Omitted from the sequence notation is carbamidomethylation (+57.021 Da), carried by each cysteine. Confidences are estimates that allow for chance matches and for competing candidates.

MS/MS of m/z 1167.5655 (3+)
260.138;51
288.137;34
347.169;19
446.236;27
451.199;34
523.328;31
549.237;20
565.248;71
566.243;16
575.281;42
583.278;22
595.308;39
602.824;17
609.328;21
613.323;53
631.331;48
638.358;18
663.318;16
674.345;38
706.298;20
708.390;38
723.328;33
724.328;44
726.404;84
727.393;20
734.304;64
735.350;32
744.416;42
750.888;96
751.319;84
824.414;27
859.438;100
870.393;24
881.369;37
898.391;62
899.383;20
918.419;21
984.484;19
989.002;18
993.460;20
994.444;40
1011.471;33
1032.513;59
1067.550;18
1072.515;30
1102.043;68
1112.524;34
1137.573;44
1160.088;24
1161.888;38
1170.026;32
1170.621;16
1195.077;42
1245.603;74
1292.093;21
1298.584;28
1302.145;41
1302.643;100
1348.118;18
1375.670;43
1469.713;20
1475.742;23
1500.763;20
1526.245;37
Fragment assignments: nothing assigned
Likeliest peptide: no confident match

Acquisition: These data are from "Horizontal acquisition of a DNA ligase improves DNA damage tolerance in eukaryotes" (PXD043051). Sample from Adineta vaga. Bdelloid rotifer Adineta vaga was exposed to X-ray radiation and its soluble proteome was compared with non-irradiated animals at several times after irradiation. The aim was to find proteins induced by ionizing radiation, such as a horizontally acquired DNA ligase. Sample conditions: material: whole animal soluble protein extract. Digestion: trypsin. Spectra were acquired on timsTOF Pro.